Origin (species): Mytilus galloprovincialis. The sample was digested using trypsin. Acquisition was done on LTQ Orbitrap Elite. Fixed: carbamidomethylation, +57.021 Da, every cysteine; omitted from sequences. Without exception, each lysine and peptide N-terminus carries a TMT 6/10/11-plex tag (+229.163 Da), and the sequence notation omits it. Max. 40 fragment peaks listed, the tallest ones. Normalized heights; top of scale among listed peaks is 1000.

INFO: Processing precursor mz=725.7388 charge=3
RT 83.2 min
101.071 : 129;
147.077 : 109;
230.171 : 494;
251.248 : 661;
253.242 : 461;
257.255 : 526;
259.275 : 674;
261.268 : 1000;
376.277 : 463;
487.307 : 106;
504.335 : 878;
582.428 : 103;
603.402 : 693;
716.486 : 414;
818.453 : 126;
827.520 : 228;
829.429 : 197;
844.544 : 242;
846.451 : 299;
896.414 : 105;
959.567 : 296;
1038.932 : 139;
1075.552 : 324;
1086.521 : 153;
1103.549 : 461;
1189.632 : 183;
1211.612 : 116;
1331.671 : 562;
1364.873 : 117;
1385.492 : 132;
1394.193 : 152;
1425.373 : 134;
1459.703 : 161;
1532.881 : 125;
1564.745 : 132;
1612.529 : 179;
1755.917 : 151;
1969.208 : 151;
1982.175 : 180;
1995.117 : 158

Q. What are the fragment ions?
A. 504.335 is y2, 603.402 is y3, 1331.671 is b9, 230.171 is tag ion, 376.277 is y1, 1103.549 is b7, 716.486 is y4, 1075.552 is a7, 846.451 is b5, 959.567 is y6, 844.544 is y5, 827.520 is y5-NH3, 829.429 is b5-NH3, 1459.703 is b10, 1086.521 is b7-NH3, 101.071 is immonium Q, 818.453 is a5, 487.307 is y2-NH3

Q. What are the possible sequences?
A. {"RTETEQELN(deam)QIVQK": "firm"}